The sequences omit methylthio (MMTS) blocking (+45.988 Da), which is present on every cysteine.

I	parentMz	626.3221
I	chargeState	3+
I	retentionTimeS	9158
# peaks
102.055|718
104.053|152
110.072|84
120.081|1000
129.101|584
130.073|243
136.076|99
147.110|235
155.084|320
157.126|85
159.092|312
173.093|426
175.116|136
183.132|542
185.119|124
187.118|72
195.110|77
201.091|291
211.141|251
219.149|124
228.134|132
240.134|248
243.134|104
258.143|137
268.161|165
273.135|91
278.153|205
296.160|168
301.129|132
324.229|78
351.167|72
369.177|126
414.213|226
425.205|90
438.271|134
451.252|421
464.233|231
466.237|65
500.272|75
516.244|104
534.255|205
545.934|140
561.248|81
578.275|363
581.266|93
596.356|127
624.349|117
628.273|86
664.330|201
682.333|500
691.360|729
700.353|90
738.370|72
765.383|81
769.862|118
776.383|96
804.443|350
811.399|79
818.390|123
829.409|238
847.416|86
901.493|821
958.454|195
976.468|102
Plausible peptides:
1) EALEKEFEPLLNWMK, 0.99
Mods: none
Elemental formula: C87H133N19O25S
Precursor mass error: +0.2 ppm
Cleavages seen: 10 of 14
Marked peaks: 147.11: y1; 278.15: y2; 464.23: y3; 578.28: y4; 691.36: y5; 804.44: y6; 901.49: y7; 451.25: y7++; 201.09: b2; 700.35: b6; 847.42: b7; 976.47: b8; 129.10: y1-H2O; 561.25: y4-NH3; 296.16: b3-H2O; 425.21: b4-H2O; 682.33: b6-H2O; 829.41: b7-H2O; 958.45: b8-H2O; 102.06: a1; 173.09: a2; 228.13: internal LN; 240.13: internal EK-H2O; 243.13: internal LE; 258.14: internal EK; 273.14: internal NW-CO; 301.13: internal NW; 324.23: internal PLL; 414.21: internal LNW; 438.27: internal PLLN; 500.27: internal LEKE; 534.26: internal EKEF; 624.35: internal PLLNW; 104.05: imm(M); 120.08: imm(F); 159.09: imm(W)

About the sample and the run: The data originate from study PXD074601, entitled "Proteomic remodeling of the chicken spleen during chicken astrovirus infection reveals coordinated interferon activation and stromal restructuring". The sample was sourced from Gallus gallus. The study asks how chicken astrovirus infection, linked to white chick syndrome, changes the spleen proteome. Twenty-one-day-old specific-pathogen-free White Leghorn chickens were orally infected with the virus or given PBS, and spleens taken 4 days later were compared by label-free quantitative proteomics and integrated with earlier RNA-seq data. Recorded for this sample: strain: specific-pathogen-free White Leghorn; material: spleen; time: 4 days post-infection. The protein sample was treated with trypsin for digestion. Source instrument: Q Exactive.